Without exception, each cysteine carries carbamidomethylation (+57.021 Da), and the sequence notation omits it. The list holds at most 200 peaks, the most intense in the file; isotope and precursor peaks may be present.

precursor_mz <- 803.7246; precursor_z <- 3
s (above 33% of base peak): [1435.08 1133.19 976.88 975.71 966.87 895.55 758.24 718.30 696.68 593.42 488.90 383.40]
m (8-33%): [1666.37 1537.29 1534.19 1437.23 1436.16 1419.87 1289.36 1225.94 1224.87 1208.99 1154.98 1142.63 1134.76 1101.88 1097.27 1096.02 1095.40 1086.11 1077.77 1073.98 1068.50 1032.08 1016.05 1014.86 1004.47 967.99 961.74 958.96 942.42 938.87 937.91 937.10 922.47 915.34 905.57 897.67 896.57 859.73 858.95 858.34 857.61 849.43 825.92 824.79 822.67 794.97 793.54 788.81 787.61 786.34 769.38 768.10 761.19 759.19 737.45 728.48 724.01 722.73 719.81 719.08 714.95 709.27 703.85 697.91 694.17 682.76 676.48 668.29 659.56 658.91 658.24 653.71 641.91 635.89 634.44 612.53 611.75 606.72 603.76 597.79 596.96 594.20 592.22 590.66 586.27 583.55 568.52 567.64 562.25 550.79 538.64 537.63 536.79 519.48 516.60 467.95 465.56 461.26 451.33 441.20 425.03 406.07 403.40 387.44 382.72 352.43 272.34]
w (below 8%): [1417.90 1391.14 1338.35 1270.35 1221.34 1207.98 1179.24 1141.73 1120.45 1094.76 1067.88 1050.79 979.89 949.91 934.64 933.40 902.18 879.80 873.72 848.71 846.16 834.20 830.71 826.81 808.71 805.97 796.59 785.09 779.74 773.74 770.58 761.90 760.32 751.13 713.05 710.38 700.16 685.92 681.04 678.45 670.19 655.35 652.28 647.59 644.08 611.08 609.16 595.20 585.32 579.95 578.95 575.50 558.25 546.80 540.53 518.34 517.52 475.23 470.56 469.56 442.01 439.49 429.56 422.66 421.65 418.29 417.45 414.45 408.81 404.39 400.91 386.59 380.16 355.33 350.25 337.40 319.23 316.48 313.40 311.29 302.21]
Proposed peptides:
1) KHRDHAMVPLEEAAQEYQEK (0.98)
Monoisotopic mass: 2408.1543 Da
Precursor error: -1.0 ppm
Cleavages seen: 11 of 19
Protein: E3 ubiquitin-protein ligase TRIM21 (TRIM21, P19474)
Observed mass: 2408.152 Da
Order taken from the database: K1-R3, D4-M7, P9-L10, Y17-Q18, E19-K20
Fragment annotation:
y(4) 567.64
y(5) 696.68
y(6) 824.79
y(7) 895.55
y(8) 966.87
y(10) 1224.87
y(12) 1435.08
y(12)^2 718.30
y(13) 1534.19
b(3) 422.66
b(8) 975.71
b(10)^2 593.42
b(11)^2 658.24
b(12)^2 722.73
b(13)^2 758.24
b(18)^2 1067.88
y(3)-H2O 386.59
y(9)-H2O 1077.77
b(7)-NH3 or y(15)-H2O^2 859.73
y(6) 13C 825.92
y(7) 13C 896.57
b(8) 13C 976.88
y(12) 13C 1436.16

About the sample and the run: organism=Homo sapiens. Recorded for this sample: extract: FLAG immunoprecipitate. Enzyme: trypsin. Spectrometer: LTQ Orbitrap XL. Expect fragment mass errors of up to 0.5 m/z.